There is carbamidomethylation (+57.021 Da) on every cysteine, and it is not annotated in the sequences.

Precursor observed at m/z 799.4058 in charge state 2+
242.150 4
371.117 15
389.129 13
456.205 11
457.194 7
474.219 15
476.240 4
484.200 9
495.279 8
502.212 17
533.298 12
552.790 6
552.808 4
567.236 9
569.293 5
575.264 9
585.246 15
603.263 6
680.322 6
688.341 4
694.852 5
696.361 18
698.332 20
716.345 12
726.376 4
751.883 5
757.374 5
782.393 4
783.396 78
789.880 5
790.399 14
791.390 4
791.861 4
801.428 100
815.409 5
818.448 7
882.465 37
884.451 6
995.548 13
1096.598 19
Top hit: EGSDITLVSYGSTLR
Assignment confidence: high, 99%
Modified residues: none | Theoretical neutral mass: 1596.7995 Da | Precursor error: -1.5 ppm | Matched intensity: 61% | Bond coverage: 7 of 14 | Measured neutral mass: 1596.797 Da | Residues whose order the peaks leave open: E1-D4, G11-R15
Assigned peaks: 371.117 b_4-H2O+, 389.129 b_4+, 474.219 a_5+, 484.200 b_5-H2O+, 502.212 b_5+, 533.298 y_5+, 575.264 a_6+, 585.246 b_6-H2O+, 603.263 b_6+, 696.361 y_6+, 698.332 b_7-H2O+, 716.345 b_7+, 726.376 y_14-NH3++, 783.396 y_7+, 790.399 precursor-H2O++, 815.409 b_8+, 882.465 y_8+, 995.548 y_9+, 1096.598 y_10+

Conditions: Source organism: Flavobacterium sp. F52. Experimental condition: material: whole cells; medium: minimal A medium with glucose. Digested with trypsin. Measurements were performed with Orbitrap Fusion as the instrument.